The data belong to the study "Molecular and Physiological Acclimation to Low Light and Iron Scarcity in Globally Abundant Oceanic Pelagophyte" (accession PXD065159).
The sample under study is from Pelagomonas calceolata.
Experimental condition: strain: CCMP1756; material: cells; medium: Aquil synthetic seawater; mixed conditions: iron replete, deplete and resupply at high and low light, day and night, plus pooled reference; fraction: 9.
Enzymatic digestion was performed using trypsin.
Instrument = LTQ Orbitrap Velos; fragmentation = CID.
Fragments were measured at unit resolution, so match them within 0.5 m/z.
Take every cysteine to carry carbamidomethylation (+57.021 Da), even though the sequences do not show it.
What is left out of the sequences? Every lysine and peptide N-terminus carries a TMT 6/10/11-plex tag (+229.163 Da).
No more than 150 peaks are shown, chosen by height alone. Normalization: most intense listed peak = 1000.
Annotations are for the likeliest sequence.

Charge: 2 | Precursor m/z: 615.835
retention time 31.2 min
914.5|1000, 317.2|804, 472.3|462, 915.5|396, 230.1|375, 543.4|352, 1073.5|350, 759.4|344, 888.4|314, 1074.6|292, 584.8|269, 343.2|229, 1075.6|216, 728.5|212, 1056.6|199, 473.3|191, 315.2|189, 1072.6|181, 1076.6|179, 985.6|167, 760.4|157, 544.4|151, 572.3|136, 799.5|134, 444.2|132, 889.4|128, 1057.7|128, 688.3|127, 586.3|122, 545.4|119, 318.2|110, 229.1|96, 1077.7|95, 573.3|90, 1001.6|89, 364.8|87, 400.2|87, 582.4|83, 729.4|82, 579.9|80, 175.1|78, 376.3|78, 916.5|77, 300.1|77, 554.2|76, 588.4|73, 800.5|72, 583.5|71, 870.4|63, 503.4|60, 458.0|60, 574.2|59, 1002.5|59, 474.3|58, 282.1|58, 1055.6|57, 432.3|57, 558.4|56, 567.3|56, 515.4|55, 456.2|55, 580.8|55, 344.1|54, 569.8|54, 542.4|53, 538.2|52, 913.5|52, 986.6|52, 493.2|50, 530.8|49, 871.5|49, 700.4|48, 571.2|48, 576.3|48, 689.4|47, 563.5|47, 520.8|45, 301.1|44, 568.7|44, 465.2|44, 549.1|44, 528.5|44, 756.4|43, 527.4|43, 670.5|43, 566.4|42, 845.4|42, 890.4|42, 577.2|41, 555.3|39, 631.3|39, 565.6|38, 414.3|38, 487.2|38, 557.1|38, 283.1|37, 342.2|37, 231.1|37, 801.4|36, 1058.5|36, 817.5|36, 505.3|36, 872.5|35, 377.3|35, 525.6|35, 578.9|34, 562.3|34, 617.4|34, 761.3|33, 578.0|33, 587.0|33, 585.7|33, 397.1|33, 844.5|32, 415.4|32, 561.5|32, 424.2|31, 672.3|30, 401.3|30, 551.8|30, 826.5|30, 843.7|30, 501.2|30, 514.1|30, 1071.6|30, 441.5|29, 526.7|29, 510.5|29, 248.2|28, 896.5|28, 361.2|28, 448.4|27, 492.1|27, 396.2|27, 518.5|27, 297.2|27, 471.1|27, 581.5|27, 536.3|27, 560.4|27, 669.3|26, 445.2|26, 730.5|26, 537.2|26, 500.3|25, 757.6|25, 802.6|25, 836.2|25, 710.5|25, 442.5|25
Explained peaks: 175.1 y1 +R, 317.2 y3 +AA, 432.3 y4 +D, 688.3 y7 +GQA, 759.4 y8 +A, 888.4 y9 +E, 343.2 b1 +L, 472.3 b2 +E, 543.4 b3 +A, 728.5 b5 +GQ, 799.5 b6 +A, 914.5 b7 +D, 985.6 b8 +A, 1056.6 b9 +A, 229.1 y2-NH3, 870.4 y9-H2O, 582.4 b4-H2O, 896.5 b7-H2O, 315.2 a1, 444.2 a2, 515.4 a3, 473.3 b2 isotope, 544.4 b3 isotope, 689.4 y7 isotope, 729.4 b5 isotope, 760.4 y8 isotope, 800.5 b6 isotope, 889.4 y9 isotope, 915.5 b7 isotope, 986.6 b8 isotope, 1057.7 b9 isotope
What it could be:
  LEAGQADAAR (almost certain, 99%)
Explained intensity: 48%
Bonds covered: 8 of 9
Protein: Uncharacterized protein (PCAL00307_LOCUS19789, A0A7S4A5F6)
Residues: 141-150
Protein's organism: Pelagomonas calceolata